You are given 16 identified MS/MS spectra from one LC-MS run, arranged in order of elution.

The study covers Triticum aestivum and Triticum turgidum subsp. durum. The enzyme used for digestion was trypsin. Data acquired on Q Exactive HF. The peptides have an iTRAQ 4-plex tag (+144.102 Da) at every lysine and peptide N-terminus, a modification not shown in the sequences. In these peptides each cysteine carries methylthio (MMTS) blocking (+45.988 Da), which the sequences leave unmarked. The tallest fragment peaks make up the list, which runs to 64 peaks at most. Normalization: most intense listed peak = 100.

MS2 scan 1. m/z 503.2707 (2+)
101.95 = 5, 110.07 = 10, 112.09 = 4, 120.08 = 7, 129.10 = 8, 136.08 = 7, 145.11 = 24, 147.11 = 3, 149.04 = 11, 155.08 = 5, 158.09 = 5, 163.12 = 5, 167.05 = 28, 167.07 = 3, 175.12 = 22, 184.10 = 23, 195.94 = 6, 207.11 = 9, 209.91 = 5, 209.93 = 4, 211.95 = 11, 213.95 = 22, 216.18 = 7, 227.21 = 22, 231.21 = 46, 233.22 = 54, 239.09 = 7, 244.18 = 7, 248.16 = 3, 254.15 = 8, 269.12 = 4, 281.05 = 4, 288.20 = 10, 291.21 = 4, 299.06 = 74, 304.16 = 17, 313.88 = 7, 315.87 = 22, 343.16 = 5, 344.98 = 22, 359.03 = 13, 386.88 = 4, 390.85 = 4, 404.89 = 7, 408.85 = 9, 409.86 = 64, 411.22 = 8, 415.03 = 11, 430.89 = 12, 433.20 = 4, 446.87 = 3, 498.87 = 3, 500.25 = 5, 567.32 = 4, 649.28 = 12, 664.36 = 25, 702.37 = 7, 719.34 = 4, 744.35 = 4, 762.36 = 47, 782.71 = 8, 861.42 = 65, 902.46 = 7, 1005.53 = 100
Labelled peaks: 175.12 is y1 +R | 304.16 is y2 +E | 433.20 is y3 +E | 649.28 is y5 +SE | 762.36 is y6 +L | 244.18 is b1 +V | 702.37 is b5 | 158.09 is y1-17 | 744.35 is y6-18 | 216.18 is a1 | 1005.53 is prec | 112.09 is immonium R-17 | 145.11 is tag ion
Rank 1: VLSEEER
Est. probability: 0.90
Precursor error: +0.8 ppm; Matched intensity: 26%; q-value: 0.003; Residues the ladder does not order: S3-E4

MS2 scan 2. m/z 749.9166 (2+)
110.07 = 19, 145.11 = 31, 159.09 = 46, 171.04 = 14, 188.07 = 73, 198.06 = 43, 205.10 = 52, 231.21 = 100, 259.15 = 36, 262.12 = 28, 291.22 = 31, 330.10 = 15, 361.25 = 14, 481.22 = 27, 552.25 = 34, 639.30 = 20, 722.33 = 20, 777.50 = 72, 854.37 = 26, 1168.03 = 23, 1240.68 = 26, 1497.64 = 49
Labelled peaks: 291.22 is y1 +K | 777.50 is y5 | 1240.68 is y9 | 259.15 is b1 +N | 722.33 is b5 | 110.07 is immonium H | 145.11 is tag ion
Rank 1: NPDNHPYLLK
Est. probability: 0.90
Precursor error: +0.2 ppm; Matched intensity: 29%; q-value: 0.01; Residues the ladder does not order: P2-H5, P6-L9

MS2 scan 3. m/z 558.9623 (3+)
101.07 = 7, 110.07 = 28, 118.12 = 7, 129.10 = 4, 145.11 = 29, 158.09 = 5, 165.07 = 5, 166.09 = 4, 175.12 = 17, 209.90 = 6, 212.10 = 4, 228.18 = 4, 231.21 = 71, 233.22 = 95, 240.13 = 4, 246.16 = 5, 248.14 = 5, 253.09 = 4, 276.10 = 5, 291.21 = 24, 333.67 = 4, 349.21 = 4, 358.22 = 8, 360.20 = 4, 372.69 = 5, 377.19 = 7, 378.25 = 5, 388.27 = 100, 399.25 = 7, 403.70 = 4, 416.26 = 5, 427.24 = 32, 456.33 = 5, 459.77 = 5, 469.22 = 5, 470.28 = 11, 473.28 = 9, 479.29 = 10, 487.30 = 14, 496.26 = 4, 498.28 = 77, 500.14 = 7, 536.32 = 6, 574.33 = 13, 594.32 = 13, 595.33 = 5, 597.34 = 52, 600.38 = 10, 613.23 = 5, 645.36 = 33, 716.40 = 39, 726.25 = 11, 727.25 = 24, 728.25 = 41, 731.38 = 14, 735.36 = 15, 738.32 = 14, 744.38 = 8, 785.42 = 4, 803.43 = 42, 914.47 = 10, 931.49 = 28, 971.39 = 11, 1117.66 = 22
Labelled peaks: 175.12 is y1 +R | 246.16 is y2 +A | 360.20 is y3 +N | 473.28 is y4 +L | 574.33 is y5 +T | 645.36 is y6 +A | 716.40 is y7 +A | 803.43 is y8 +S | 931.49 is y9 +Q | 427.24 is b4 | 498.28 is b5 +A | 597.34 is b6 +V | 744.38 is b7 +M[+15.9949] | 158.09 is y1-17 | 785.42 is y8-18 | 914.47 is y9-17 | 399.25 is a4 | 470.28 is a5 | 240.13 is internal-PAA | 101.07 is immonium Q | 145.11 is tag ion
Rank 1: GGPAAVM[+15.9949]QSAATLNAR
Est. probability: 0.99
Precursor error: +0.6 ppm; Matched intensity: 40%; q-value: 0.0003; Residues the ladder does not order: G1-A4

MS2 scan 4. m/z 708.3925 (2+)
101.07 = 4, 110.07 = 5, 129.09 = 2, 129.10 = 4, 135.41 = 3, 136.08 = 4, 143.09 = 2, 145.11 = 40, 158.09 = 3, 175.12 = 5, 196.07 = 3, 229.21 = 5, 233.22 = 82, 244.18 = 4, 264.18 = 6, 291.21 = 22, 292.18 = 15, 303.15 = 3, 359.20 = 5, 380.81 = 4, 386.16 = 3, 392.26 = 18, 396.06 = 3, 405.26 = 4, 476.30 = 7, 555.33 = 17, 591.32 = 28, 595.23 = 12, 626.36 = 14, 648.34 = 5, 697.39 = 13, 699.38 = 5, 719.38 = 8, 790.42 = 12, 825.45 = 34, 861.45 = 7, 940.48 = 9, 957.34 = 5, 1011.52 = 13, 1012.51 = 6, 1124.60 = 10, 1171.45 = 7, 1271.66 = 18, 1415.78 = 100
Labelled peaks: 291.21 is y1 +K | 392.26 is y2 +T | 555.33 is y3 +Y | 626.36 is y4 +A | 697.39 is y5 +A | 825.45 is y7 +GA | 940.48 is y8 +D | 1011.52 is y9 +A | 1124.60 is y10 +L | 292.18 is b1 +F | 405.26 is b2 +L | 476.30 is b3 +A | 591.32 is b4 +D | 648.34 is b5 +G | 719.38 is b6 +A | 790.42 is b7 +A | 861.45 is b8 +A | 264.18 is a1 | 699.38 is prec-18^2+ | 136.08 is immonium Y | 145.11 is tag ion
Rank 1: FLADGAAAYTK
Est. probability: 0.99
Precursor error: +0.3 ppm; Matched intensity: 50%; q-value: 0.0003; Residues the ladder does not order: none

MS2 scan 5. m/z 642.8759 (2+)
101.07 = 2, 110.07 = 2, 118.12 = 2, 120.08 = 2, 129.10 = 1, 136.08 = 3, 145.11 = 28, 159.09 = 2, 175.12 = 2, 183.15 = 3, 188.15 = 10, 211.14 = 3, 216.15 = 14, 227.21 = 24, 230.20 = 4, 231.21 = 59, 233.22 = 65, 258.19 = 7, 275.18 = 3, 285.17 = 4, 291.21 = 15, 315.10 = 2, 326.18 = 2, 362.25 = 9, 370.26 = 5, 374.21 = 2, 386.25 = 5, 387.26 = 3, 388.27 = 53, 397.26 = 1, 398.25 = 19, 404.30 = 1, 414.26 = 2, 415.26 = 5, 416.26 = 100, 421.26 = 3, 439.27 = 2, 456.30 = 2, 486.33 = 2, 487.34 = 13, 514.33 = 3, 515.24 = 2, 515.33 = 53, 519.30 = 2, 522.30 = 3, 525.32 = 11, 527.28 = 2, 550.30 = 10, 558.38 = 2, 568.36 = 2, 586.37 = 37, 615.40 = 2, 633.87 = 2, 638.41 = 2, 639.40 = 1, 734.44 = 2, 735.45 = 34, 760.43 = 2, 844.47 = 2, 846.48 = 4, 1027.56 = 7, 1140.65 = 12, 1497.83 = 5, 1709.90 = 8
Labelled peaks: 291.21 is y1 +K | 362.25 is y2 +A | 525.32 is y3 +Y | 735.45 is y5 +PL | 1027.56 is y7 +YE | 258.19 is b1 +L | 421.26 is b2 +Y | 550.30 is b3 +E | 760.43 is b5 +PL | 846.48 is y6-18 | 230.20 is a1 | 522.30 is a3 | 633.87 is prec-18^2+ | 136.08 is immonium Y | 145.11 is tag ion
Rank 1: LYEPLYAK
Est. probability: 0.99
Precursor error: +0.3 ppm; Matched intensity: 21%; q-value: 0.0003; Residues the ladder does not order: P4-L5

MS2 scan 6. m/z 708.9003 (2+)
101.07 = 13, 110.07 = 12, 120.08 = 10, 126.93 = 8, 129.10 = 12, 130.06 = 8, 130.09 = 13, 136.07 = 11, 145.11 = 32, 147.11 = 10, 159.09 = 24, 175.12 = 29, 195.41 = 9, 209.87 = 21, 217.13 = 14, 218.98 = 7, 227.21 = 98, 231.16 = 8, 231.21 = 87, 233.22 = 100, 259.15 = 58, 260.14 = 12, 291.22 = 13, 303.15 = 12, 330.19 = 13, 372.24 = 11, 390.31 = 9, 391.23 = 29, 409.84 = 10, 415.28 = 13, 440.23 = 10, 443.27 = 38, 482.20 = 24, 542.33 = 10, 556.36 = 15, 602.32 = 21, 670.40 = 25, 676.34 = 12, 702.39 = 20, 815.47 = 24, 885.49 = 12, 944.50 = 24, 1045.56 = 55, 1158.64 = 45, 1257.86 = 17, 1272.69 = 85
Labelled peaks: 175.12 is y1 +R | 702.39 is y7 | 815.47 is y8 +I | 1045.56 is y10 +TE | 1158.64 is y11 +I | 259.15 is b1 +N | 372.24 is b2 +I | 602.32 is b4 +TE | 231.16 is a1 | 101.07 is immonium Q | 145.11 is tag ion
Rank 1: NITEIIQASGAR
Est. probability: 0.90
Precursor error: +0.4 ppm; Matched intensity: 28%; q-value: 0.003; Residues the ladder does not order: T3-E4, I6-A11

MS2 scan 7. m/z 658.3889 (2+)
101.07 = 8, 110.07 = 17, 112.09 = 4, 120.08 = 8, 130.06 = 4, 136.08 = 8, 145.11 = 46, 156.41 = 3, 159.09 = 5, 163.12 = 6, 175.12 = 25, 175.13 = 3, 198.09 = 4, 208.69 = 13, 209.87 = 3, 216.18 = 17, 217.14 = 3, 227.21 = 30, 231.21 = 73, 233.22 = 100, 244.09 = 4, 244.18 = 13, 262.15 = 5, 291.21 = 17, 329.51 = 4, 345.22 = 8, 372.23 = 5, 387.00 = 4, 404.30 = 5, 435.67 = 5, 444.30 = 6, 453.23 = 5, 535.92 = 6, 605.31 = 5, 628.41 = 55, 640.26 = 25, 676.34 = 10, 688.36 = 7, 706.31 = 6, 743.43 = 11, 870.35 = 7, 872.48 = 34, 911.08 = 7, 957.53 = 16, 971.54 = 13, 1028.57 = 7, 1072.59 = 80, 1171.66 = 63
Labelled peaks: 175.12 is y1 +R | 628.41 is y6 | 743.43 is y7 +D | 872.48 is y8 +E | 971.54 is y9 +V | 1072.59 is y10 +T | 244.18 is b1 +V | 345.22 is b2 +T | 444.30 is b3 +V | 688.36 is b5 +ED | 1028.57 is b9 | 216.18 is a1 | 244.09 is internal-DGA | 112.09 is immonium R-17 | 145.11 is tag ion
Rank 1: VTVEDGALVIR
Est. probability: 0.99
Precursor error: +0.3 ppm; Matched intensity: 41%; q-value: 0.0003; Residues the ladder does not order: G6-V9

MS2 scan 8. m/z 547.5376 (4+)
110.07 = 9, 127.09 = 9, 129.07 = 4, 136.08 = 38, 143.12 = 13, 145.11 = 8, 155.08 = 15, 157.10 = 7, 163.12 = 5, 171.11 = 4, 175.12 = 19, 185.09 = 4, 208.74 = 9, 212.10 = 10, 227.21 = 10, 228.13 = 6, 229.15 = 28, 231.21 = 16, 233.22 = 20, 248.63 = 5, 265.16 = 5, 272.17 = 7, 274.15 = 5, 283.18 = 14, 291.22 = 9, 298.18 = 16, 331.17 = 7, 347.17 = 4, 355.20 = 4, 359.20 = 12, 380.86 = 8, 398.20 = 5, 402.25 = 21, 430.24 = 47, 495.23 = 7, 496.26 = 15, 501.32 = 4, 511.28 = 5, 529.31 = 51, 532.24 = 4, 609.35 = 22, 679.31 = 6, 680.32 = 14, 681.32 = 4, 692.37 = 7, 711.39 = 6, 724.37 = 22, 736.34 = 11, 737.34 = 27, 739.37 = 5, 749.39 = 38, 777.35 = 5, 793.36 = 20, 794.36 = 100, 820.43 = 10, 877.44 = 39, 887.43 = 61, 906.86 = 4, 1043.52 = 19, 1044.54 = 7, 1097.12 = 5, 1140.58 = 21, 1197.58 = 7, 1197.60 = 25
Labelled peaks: 175.12 is y1 +R | 272.17 is y2 +P | 359.20 is y3 +S | 496.26 is y4 +H | 248.63 is y4^2+ | 609.35 is y5 +I | 724.37 is y6 +D | 887.43 is y7 +Y | 1043.52 is y9 +GV | 1140.58 is y10 +P | 380.86 is y10^3+ | 1197.60 is y11 +G | 274.15 is b1 +E | 331.17 is b2 +G | 430.24 is b3 +V | 529.31 is b4 +V | 692.37 is b5 +Y | 749.39 is b6 +G | 820.43 is b7 +A | 877.44 is b8 +G | 402.25 is a3 | 127.09 is internal-GP-28 | 129.07 is internal-GA | 143.12 is internal-GI-28 | 155.08 is internal-GP | 157.10 is internal-GV | 171.11 is internal-GI | 185.09 is internal-SP | 212.10 is internal-GPG | 228.13 is internal-GIG | 532.24 is internal-PGVYD | 110.07 is immonium H | 136.08 is immonium Y | 145.11 is tag ion
Rank 1: EGVVYGAGIGPGVYDIHSPR
Est. probability: 0.99
Precursor error: -1.3 ppm; Matched intensity: 61%; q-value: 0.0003; Residues the ladder does not order: G12-V13

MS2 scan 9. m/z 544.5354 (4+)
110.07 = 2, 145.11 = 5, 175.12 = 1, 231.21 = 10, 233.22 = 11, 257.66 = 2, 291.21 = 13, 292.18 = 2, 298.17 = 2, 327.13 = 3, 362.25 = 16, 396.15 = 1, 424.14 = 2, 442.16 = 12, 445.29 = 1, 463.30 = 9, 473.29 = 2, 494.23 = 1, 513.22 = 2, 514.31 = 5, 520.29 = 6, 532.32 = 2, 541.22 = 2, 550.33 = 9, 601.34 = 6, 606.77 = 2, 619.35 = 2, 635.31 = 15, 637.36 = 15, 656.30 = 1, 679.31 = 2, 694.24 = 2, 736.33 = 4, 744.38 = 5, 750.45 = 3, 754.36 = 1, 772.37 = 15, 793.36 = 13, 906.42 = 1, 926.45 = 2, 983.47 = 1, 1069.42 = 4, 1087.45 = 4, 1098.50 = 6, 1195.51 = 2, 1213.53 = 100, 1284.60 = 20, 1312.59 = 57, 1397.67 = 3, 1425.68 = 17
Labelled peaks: 291.21 is y1 +K | 362.25 is y2 +A | 463.30 is y3 +T | 550.33 is y4 +S | 637.36 is y5 +S | 750.45 is y6 +L | 292.18 is b1 +F | 520.29 is b3 +LD | 635.31 is b4 +D | 772.37 is b5 +H | 926.45 is b7 +PG | 983.47 is b8 +G | 1098.50 is b9 +D | 1213.53 is b10 +D | 1312.59 is b11 +V | 1425.68 is b12 +L | 445.29 is y3-18 | 532.32 is y4-18 | 619.35 is y5-18 | 473.29 is y8-17^2+ | 754.36 is b5-18 | 1195.51 is b10-18 | 744.38 is a5 | 1284.60 is a11 | 1397.67 is a12 | 327.13 is internal-PGGD | 442.16 is internal-PGGDD | 541.22 is internal-PGGDDV | 110.07 is immonium H | 145.11 is tag ion
Rank 1: FLDDHPGGDDVLLSSTAK
Est. probability: 0.99
Precursor error: +1.2 ppm; Matched intensity: 82%; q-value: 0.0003; Residues the ladder does not order: L2-D3, P6-G7

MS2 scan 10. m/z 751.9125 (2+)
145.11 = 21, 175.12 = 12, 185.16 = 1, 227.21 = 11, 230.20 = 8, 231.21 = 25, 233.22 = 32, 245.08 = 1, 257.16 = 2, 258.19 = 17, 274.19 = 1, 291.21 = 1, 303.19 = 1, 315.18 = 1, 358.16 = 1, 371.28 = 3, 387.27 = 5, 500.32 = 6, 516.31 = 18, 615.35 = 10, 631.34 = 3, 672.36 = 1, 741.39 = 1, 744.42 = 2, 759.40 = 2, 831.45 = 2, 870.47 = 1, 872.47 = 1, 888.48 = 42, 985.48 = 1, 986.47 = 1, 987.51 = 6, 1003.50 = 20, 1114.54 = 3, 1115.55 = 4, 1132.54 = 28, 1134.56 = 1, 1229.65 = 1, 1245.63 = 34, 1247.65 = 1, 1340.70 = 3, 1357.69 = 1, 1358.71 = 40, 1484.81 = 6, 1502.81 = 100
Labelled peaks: 175.12 is y1 +R | 274.19 is y2 +V | 387.27 is y3 +L | 516.31 is y4 +E | 631.34 is y5 +D | 744.42 is y6 +L | 831.45 is y7 +S | 888.48 is y8 +G | 1003.50 is y9 +D | 1132.54 is y10 +E | 1245.63 is y11 +I | 258.19 is b1 +L | 371.28 is b2 +I | 500.32 is b3 +E | 615.35 is b4 +D | 672.36 is b5 +G | 759.40 is b6 +S | 987.51 is b8 +LD | 1229.65 is b10 +EL | 257.16 is y2-17 | 870.47 is y8-18 | 985.48 is y9-18 | 986.47 is y9-17 | 1114.54 is y10-18 | 741.39 is b6-18 | 230.20 is a1 | 1502.81 is prec | 245.08 is internal-ED | 358.16 is internal-IED | 145.11 is tag ion | 1115.55 is y10-18 isotope
Rank 1: LIEDGSLDELVR
Est. probability: 0.99
Precursor error: -0.3 ppm; Matched intensity: 74%; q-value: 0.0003; Residues the ladder does not order: none

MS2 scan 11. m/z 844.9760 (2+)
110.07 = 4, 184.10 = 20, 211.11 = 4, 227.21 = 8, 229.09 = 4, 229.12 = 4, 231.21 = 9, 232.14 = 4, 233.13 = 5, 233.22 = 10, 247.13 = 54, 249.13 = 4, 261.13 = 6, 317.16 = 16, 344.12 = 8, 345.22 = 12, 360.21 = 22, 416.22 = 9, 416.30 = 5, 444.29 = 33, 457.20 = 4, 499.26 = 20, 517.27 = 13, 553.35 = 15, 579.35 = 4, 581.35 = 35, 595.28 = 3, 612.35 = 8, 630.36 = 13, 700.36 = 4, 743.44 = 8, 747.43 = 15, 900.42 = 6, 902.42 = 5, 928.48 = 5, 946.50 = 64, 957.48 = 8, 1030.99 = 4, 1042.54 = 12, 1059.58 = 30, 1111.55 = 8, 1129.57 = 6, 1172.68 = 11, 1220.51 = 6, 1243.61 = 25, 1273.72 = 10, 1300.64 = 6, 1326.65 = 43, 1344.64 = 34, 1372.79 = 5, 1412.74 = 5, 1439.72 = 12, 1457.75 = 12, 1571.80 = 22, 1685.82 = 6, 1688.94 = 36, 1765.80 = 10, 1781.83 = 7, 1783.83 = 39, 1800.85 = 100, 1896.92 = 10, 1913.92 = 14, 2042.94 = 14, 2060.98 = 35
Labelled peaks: 946.50 is y8 | 1059.58 is y9 +L | 1172.68 is y10 +I | 1273.72 is y11 +T | 1372.79 is y12 +V | 317.16 is b2 +GD | 416.22 is b3 +V | 517.27 is b4 +T | 630.36 is b5 +I | 743.44 is b6 +L | 499.26 is b4-18 | 612.35 is b5-18 | 1688.94 is prec
Rank 1: GDVTILPTFVVNNR
Est. probability: 0.90
Precursor error: -0.3 ppm; Matched intensity: 25%; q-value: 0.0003; Residues the ladder does not order: G1-D2, P7-R14

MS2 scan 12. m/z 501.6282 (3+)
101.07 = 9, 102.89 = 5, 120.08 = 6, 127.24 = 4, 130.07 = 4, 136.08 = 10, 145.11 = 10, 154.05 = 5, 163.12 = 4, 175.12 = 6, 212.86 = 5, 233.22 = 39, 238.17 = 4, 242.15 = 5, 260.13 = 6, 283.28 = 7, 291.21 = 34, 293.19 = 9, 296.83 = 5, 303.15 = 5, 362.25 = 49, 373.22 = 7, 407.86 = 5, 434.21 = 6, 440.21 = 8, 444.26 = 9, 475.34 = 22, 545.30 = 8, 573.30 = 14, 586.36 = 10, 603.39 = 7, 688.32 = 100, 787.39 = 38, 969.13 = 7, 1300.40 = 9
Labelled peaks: 291.21 is y1 +K | 362.25 is y2 +A | 475.34 is y3 +L | 238.17 is y3^2+ | 603.39 is y4 +Q | 260.13 is b1 +D | 373.22 is b2 +L | 444.26 is b3 +A | 573.30 is b4 +E | 688.32 is b5 +D | 787.39 is b6 +V | 586.36 is y4-17 | 242.15 is internal-LQ | 101.07 is immonium Q | 145.11 is tag ion
Rank 1: DLAEDVLQLAK
Est. probability: 0.99
Precursor error: +2.1 ppm; Matched intensity: 67%; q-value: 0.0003; Residues the ladder does not order: none

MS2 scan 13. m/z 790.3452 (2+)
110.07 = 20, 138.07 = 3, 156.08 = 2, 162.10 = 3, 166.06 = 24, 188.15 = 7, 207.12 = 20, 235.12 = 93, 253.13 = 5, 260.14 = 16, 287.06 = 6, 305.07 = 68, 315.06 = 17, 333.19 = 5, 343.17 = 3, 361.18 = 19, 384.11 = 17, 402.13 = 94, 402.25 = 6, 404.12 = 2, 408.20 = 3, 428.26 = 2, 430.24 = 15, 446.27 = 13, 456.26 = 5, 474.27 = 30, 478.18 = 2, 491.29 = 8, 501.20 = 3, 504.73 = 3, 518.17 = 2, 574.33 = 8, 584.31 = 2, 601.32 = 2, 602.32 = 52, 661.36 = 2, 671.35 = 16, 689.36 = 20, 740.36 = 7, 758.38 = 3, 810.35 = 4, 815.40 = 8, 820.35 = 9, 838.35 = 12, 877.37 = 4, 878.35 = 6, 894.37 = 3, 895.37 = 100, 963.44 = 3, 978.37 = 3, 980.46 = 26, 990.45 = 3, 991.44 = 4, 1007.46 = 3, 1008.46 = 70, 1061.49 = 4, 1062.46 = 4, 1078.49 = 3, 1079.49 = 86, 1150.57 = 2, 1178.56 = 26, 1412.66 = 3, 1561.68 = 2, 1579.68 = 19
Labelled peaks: 305.07 is y2 +HC | 402.13 is y3 +P | 501.20 is y4 +V | 978.37 is y9 | 260.14 is b1 +D | 361.18 is b2 +T | 474.27 is b3 +L | 602.32 is b4 +Q | 689.36 is b5 +S | 838.35 is b6 +C | 895.37 is b7 +G | 1008.46 is b8 +L | 1079.49 is b9 +A | 1178.56 is b10 +V | 1412.66 is b12 +PH | 287.06 is y2-18 | 384.11 is y3-18 | 343.17 is b2-18 | 456.26 is b3-18 | 584.31 is b4-18 | 671.35 is b5-18 | 820.35 is b6-18 | 877.37 is b7-18 | 878.35 is b7-17 | 990.45 is b8-18 | 1061.49 is b9-18 | 1062.46 is b9-17 | 333.19 is a2 | 446.27 is a3 | 574.33 is a4 | 661.36 is a5 | 810.35 is a6 | 980.46 is a8 | 1150.57 is a10 | 1579.68 is prec | 207.12 is internal-PH-28 | 235.12 is internal-PH | 478.18 is internal-LQSC | 110.07 is immonium H
Rank 1: DTLQSCGLAVPHC
Est. probability: 0.99
Precursor error: -1.7 ppm; Matched intensity: 86%; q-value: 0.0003; Residues the ladder does not order: none

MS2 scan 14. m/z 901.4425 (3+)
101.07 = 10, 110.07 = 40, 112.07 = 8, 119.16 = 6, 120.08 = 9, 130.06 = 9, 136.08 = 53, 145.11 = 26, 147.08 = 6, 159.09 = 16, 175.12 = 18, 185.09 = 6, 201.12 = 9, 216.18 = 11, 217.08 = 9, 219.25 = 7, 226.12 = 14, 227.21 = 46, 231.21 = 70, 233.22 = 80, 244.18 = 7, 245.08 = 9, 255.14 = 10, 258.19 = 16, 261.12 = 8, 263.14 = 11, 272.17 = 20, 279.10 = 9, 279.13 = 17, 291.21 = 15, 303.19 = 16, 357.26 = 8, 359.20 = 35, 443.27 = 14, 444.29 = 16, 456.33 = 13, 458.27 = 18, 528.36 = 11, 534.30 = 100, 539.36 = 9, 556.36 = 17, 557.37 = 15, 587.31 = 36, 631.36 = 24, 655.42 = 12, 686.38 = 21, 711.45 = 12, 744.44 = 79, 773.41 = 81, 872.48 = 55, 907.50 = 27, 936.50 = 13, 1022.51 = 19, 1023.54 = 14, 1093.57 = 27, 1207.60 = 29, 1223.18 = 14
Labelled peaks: 175.12 is y1 +R | 272.17 is y2 +P | 359.20 is y3 +S | 458.27 is y4 +V | 587.31 is y5 +E | 686.38 is y6 +V | 773.41 is y7 +S | 872.48 is y8 +V | 1207.60 is y11 +DGY | 258.19 is b1 +L | 534.30 is b3 +FE | 631.36 is b4 +P | 744.44 is b5 +I | 907.50 is b6 +Y | 255.14 is y2-17 | 185.09 is internal-SP | 217.08 is internal-TD | 245.08 is internal-DE | 263.14 is internal-YV | 279.10 is internal-YD | 120.08 is immonium F | 136.08 is immonium Y | 145.11 is tag ion
Rank 1: LFEPIYDETDGADGYVSVEVSPR
Est. probability: 0.90
Precursor error: +6.5 ppm; Matched intensity: 54%; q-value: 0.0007; Residues the ladder does not order: F2-E3, D7-A12, D13-Y15

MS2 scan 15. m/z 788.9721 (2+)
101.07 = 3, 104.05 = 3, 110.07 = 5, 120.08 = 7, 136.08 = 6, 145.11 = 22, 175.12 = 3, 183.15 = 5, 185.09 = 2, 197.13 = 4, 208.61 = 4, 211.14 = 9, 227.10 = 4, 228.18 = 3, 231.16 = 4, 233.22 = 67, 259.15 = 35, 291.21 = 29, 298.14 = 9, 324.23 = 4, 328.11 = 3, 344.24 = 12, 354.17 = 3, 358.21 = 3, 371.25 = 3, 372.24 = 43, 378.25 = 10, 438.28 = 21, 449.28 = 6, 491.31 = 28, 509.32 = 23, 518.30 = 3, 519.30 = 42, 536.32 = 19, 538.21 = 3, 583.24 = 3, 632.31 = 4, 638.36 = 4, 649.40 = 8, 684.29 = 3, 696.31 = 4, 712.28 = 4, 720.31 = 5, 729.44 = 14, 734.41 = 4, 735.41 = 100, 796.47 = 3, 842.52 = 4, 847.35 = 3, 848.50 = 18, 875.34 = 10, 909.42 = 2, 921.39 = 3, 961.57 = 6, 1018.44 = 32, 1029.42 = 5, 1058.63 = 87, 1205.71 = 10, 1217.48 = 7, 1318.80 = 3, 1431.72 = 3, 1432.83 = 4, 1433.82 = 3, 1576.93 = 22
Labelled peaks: 291.21 is y1 +K | 438.28 is y2 +F | 509.32 is y3 +A | 638.36 is y4 +E | 735.41 is y5 +P | 848.50 is y6 +L | 961.57 is y7 +L | 1058.63 is y8 +P | 1205.71 is y9 +F | 259.15 is b1 +N | 372.24 is b2 +L | 519.30 is b3 +F | 729.44 is b5 +PL | 842.52 is b6 +L | 231.16 is a1 | 344.24 is a2 | 491.31 is a3 | 1576.93 is prec | 183.15 is internal-PL-28 | 211.14 is internal-PL | 227.10 is internal-PE | 298.14 is internal-PEA | 324.23 is internal-PLL | 358.21 is internal-LFP | 120.08 is immonium F | 145.11 is tag ion
Rank 1: NLFPLLPEAFK
Est. probability: 0.99
Precursor error: +1.8 ppm; Matched intensity: 68%; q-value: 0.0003; Residues the ladder does not order: none

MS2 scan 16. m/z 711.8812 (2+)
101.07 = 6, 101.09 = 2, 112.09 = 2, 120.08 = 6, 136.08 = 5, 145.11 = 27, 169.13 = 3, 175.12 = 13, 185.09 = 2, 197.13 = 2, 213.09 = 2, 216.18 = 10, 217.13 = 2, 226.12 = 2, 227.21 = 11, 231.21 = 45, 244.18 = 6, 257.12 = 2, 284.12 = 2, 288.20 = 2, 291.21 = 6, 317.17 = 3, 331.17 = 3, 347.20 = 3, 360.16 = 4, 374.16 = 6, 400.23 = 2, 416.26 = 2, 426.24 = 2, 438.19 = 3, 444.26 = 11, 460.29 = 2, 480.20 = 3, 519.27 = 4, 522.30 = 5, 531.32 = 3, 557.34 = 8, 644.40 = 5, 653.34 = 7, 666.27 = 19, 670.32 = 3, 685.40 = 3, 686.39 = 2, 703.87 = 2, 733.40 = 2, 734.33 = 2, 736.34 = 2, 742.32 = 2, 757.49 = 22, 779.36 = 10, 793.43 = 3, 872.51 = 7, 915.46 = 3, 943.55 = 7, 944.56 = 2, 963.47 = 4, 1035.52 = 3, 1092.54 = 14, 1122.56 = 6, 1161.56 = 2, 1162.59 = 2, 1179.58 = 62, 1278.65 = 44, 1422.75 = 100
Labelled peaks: 175.12 is y1 +R | 347.20 is y3 +AT | 460.29 is y4 +L | 531.32 is y5 +A | 644.40 is y6 +L | 757.49 is y7 +I | 872.51 is y8 +D | 943.55 is y9 +A | 1092.54 is y10 +C | 1179.58 is y11 +S | 244.18 is b1 +V | 480.20 is b3 +SC | 666.27 is b5 +AD | 779.36 is b6 +I | 963.47 is b8 +LA | 1161.56 is y11-18 | 216.18 is a1 | 1422.75 is prec | 112.09 is immonium R-17 | 145.11 is tag ion
Rank 1: VSCADILALATR
Est. probability: 0.95
Precursor error: -1.0 ppm; Matched intensity: 57%; Residues the ladder does not order: A10-T11